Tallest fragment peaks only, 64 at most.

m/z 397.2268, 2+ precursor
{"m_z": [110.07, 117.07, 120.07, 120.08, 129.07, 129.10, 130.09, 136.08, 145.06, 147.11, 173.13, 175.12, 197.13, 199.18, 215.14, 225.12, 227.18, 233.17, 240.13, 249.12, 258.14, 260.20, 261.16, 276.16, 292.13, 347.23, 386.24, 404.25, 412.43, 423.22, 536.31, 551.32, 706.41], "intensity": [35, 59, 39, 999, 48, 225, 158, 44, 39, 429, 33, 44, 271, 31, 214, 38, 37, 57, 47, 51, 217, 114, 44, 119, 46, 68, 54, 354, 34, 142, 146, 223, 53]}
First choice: SGLLFEK [95%]
Mods: none; Formula: C37H60N8O11; Theoretical neutral mass: 792.4382 Da; Explained intensity: 62%; Bond coverage: 6 of 6; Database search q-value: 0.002; Protein match: Pre-mRNA-processing factor 19 (LOC101263464, A0A3Q7I8V0); Protein's organism: Solanum lycopersicum; Residues the ladder does not order: none
Peak assignments: 147.11: y1, 276.16: y2, 423.22: y3, 536.31: y4, 706.41: y6, 145.06: b2, 258.14: b3, 129.10: y1-H2O, 130.09: y1-NH3, 240.13: b3-H2O, 117.07: a2, 199.18: LL-CO internal, 227.18: LL internal, 233.17: LF-CO internal, 261.16: LF internal, 120.08: F immonium

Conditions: Sample species: Solanum lycopersicum. Sample conditions: strain: Micro-Tom; material: stamens from 10 mm floral buds. Protease used: trypsin. The instrument used was Q Exactive.